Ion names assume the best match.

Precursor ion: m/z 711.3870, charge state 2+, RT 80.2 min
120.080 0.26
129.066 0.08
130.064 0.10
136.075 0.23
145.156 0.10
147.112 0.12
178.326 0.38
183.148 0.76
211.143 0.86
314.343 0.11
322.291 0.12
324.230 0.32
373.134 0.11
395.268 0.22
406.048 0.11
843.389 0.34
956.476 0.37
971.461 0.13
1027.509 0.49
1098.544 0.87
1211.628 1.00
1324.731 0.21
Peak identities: 147.112 -> y1 +K, 843.389 -> y7, 956.476 -> y8 +L, 1027.509 -> y9 +A, 1098.544 -> y10 +A, 1211.628 -> y11 +L, 1324.731 -> y12 +L, 211.143 -> b2 +PL, 324.230 -> b3 +L, 395.268 -> b4 +A, 183.148 -> a2, 120.080 -> F immonium, 136.075 -> Y immonium
Interpretation: PLLAALEAEGFYK [high]
Modifications: none; Monoisotopic mass: 1420.7602 Da; Precursor error: -0.5 ppm; Neutral mass: 1420.759 Da; Order taken from the database: E7-Y12

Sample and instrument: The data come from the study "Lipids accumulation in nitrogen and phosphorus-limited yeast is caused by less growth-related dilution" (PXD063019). The study's record names Yarrowia lipolytica and Rhodotorula toruloides. The sample: strain: IFO0880; material: cells; method: label-free data-dependent acquisition, Orbitrap Fusion Lumos. Proteins were subjected to digestion with trypsin. The method of fragmentation was HCD.